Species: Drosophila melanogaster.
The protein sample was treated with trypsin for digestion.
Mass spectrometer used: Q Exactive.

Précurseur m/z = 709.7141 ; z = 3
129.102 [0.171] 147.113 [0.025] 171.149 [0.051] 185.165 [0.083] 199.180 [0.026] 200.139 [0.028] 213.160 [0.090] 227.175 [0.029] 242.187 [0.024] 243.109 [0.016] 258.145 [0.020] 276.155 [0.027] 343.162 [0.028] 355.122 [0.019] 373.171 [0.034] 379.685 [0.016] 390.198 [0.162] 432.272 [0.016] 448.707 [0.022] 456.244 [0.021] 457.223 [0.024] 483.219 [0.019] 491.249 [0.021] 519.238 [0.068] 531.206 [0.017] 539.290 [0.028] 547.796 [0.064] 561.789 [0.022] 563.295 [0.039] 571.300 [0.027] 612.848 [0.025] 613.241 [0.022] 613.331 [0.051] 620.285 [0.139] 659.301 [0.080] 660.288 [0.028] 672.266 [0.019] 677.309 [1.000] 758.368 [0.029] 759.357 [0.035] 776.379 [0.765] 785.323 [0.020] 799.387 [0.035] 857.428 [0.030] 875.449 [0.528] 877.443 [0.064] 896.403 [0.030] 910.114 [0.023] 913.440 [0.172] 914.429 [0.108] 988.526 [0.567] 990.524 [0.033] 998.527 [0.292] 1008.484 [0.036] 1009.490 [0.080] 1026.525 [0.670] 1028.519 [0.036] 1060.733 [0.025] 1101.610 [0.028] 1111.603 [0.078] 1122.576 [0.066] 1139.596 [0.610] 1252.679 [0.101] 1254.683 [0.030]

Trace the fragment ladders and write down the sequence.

From precursor m/z 709.7141 and charge 3+, the neutral mass comes to 2126.120 Da.

y ladder as read from the C-terminus, with water plus a proton (19.018) as the base:
y1 147.113: +128.095 = K
y2 276.155: +129.042 = E
y3 390.198: +114.043 = N
y4 519.238: +129.040 = E
y5 620.285: +101.047 = T
y6 677.309: +57.024 = G
y7 776.379: +99.070 = V
y8 875.449: +99.070 = V
y9 988.526: +113.077 = L/I
y10 1101.610: +113.084 = L/I
Remainder from the last y ion to MH+: 1025.52 = an open gap

b-ion series, N-terminus onward, starting at 1.007 (a proton):
b2 242.187: +241.180 = tentatively K + L/I, order unknown
b 613.331: +371.144 = an open gap
b 799.387: +186.056 = tentatively A + D, or E + G, order unknown
b 913.440: +114.053 = N
b 1026.525: +113.085 = L/I
b 1139.596: +113.071 = L/I
b 1252.679: +113.083 = L/I

Partial sequence: [241.180 Da][371.144 Da][186.056 Da]NLLLVVGTENEK. Any L could be I.

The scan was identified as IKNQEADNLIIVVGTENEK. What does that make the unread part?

- IK: calculated 241.179, observed 241.180
- NQE: calculated 371.144, observed 371.144
- AD: calculated 186.064, observed 186.056
The peptide's calculated mass is 2126.122 Da.

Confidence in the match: 99%
Assignments: y1+ 147.113, y2+ 276.155, y3+ 390.198, y4+ 519.238, y5+ 620.285, y6+ 677.309, y7+ 776.379, y8+ 875.449, y9+ 988.526, y10+ 1101.610, b2+ 242.187, b5+ 613.331, b7+ 799.387, b8+ 913.440, b8++ 457.223, b9+ 1026.525, b10+ 1139.596, b11+ 1252.679, y1-H2O+ 129.102, y2-H2O+ 258.145, y3-NH3+ 373.171, y6-H2O+ 659.301, y6-NH3+ 660.288, y7-H2O+ 758.368, y7-NH3+ 759.357, y7-H2O++ 379.685, y8-H2O+ 857.428, y16-H2O++ 877.443, y18-H2O++ 998.527, b8-NH3+ 896.403, b8-NH3++ 448.707, b9-NH3+ 1009.490, b10-NH3+ 1122.576, b10-NH3++ 561.789, a10+ 1111.603, int. IV-CO 185.165, int. LI-CO 199.180, int. IV 213.160, int. LI 227.175, int. NQ 243.109, int. DNL 343.162, int. DNLI 456.244